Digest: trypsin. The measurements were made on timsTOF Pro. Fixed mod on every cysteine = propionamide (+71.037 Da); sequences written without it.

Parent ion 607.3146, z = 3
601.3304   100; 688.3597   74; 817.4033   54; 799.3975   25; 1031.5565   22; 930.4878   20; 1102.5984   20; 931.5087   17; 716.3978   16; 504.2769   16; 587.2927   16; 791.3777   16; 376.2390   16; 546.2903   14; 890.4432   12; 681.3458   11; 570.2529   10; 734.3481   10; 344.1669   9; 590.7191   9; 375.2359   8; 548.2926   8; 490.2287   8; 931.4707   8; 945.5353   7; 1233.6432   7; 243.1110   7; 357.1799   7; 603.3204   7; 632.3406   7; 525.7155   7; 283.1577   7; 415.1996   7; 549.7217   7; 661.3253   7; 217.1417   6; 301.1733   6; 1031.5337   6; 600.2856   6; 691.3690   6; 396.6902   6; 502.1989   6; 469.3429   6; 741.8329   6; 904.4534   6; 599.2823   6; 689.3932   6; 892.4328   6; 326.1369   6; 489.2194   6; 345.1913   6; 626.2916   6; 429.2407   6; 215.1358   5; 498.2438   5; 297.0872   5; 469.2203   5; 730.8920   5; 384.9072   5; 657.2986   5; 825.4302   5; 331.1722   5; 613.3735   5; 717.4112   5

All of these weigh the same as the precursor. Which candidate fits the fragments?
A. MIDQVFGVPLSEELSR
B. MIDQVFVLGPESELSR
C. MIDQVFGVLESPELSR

It is C, MIDQVFGVLESPELSR. Matched b and y ions stand at 9 for A, 7 for B and 13 for C.

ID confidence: confident, 99%
Assignments:
  301.1733 y5++
  375.2359 y3
  490.2287 int(DQVF)
  504.2769 y4
  570.2529 b5-NH3
  587.2927 b5
  601.3304 y5
  688.3597 y6
  730.8920 y13++
  734.3481 b6
  791.3777 b7
  799.3975 y7-H2O
  817.4033 y7
  890.4432 b8
  930.4878 y8
  1233.6432 y11